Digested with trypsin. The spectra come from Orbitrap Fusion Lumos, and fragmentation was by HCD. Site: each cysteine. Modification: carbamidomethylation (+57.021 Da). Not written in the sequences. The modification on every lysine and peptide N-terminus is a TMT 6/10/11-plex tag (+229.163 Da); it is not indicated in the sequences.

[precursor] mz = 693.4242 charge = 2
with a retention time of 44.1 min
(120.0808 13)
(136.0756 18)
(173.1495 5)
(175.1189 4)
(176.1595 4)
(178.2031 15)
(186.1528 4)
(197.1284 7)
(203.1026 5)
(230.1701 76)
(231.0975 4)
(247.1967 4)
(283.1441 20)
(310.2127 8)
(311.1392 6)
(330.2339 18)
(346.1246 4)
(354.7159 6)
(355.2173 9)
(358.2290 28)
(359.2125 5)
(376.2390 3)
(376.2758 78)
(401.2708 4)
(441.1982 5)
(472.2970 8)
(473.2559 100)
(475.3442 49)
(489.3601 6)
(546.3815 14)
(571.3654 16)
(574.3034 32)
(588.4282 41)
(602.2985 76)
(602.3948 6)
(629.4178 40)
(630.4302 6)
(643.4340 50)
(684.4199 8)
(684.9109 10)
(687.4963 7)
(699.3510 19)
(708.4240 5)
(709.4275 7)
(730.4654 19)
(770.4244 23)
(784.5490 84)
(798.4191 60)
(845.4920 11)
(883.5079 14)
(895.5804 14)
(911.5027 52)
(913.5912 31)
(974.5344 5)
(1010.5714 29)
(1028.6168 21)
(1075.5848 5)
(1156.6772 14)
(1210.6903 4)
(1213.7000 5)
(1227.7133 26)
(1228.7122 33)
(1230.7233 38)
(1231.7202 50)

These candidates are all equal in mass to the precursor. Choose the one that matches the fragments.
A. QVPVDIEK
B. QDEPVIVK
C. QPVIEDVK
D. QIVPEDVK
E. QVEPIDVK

B

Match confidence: 0.99
Matched peaks: [(197.1284, "internal PV"), (230.1701, "intact tag"), (310.2127, "internal PVI"), (330.2339, "a(1)"), (358.2290, "b(1)"), (376.2758, "y(1)"), (441.1982, "internal DEPV"), (473.2559, "b(2)"), (475.3442, "y(2)"), (574.3034, "a(3)"), (588.4282, "y(3)"), (602.2985, "b(3)"), (684.4199, "precursor-H2O²⁺"), (684.9109, "precursor-NH3²⁺"), (687.4963, "y(4)"), (699.3510, "b(4)"), (770.4244, "a(5)"), (784.5490, "y(5)"), (798.4191, "b(5)"), (883.5079, "a(6)"), (895.5804, "y(6)-H2O"), (911.5027, "b(6)"), (913.5912, "y(6)"), (1010.5714, "b(7)"), (1028.6168, "y(7)")]